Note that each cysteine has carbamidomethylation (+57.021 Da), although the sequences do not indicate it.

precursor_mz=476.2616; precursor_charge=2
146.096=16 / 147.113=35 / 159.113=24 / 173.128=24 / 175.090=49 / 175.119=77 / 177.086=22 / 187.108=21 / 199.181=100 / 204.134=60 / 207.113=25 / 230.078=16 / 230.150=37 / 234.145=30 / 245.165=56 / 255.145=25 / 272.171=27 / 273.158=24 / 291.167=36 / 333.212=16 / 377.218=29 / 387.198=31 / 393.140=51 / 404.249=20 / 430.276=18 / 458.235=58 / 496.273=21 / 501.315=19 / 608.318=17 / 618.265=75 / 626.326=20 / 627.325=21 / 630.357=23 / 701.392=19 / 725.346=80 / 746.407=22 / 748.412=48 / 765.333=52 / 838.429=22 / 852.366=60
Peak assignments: 147.11 y_1; 234.15 y_2; 333.21 y_3; 496.27 y_4; 725.35 y_6; 838.43 y_7; 199.18 a_2; 393.14 int(NDY)
Call: LINDYVSK [99%]
Modified residues: none
Molecular formula: C43H70N10O14
Calculated mass: 950.5073 Da
Observed mass: 950.509 Da
Order not shown by the fragments: N3-D4

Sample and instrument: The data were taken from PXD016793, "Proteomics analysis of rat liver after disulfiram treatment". Sample from Rattus norvegicus. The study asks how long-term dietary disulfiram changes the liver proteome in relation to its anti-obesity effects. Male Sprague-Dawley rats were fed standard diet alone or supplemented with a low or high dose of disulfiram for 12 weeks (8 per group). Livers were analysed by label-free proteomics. Sample details: strain: Sprague-Dawley; material: liver; treatment: disulfiram; dose: 100 mg/kg body weight; medium: standard diet; time: 12 weeks. The peptides result from digestion with trypsin. Mass spectrometer Q Exactive, fragmentation HCD.